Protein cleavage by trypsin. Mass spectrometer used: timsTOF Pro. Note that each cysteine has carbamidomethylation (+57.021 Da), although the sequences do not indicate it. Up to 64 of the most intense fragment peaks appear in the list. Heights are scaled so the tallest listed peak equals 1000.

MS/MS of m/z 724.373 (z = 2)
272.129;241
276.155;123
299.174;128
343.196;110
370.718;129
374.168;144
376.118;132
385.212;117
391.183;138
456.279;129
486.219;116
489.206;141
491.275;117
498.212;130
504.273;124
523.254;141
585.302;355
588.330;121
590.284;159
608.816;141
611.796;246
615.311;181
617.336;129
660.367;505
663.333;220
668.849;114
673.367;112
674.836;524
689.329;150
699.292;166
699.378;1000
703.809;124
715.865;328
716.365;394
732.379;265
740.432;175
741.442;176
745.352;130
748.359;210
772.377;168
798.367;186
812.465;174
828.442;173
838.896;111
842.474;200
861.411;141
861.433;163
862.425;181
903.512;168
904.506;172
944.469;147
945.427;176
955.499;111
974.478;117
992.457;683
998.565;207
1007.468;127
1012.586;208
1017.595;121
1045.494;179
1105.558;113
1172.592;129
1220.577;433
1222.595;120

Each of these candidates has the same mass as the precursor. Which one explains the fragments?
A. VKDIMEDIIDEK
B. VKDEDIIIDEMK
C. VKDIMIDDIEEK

VKDIMEDIIDEK, option A. Counting the matched b and y ions gives 14 for A, 4 for B and 9 for C.

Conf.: almost certain
Fragment ions: 276.155 (y2) | 343.196 (b3) | 376.118 (MED internal) | 391.183 (y3) | 456.279 (b4) | 504.273 (y4) | 674.836 (y11++) | 715.865 (prec-NH3++) | 716.365 (b6) | 732.379 (y6) | 861.411 (y7) | 944.469 (b8) | 992.457 (y8) | 1105.558 (y9) | 1172.592 (b10) | 1220.577 (y10)